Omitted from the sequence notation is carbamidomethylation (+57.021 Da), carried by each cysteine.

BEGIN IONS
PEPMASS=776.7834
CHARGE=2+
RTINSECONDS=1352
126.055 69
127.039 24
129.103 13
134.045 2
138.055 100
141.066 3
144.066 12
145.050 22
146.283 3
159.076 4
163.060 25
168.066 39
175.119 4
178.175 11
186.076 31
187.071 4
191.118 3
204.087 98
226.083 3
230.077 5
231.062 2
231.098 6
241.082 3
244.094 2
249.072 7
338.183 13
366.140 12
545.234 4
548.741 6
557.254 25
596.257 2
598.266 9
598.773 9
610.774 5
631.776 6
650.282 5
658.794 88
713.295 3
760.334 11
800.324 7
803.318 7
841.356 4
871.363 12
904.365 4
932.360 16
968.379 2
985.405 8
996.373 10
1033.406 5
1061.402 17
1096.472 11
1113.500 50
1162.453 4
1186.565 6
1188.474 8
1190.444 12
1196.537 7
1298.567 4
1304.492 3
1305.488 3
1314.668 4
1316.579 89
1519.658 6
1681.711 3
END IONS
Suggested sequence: ADDSREEEEENDD (90%)
Chemical formula: C57H85N17O34
Calculated mass: 1551.5445 Da
Precursor mass error: +5.0 ppm
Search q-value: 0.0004
Measured neutral mass: 1551.552 Da
Termini: one end was not made by the enzyme
Stretches of unproven order: A1-D2, D3-R5
Peak annotations:
y1+	134.045
y2+	249.072
b2+	187.071
b5+	545.234
b7+	803.318
b8+	932.360
b9+	1061.402
b10+	1190.444
b11+	1304.492
y2-H2O+	231.062
a2+	159.076
a8+	904.365
a9+	1033.406
a10+	1162.453
b11+ M+1	1305.488

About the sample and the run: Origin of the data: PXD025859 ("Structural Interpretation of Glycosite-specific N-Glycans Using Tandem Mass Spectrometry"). Sample conditions: organism: Mus musculus; material: brain; treatment: sialidase. The proteins were cleaved with trypsin. Peptides were fragmented with HCD and the spectra were recorded on Orbitrap Fusion Lumos.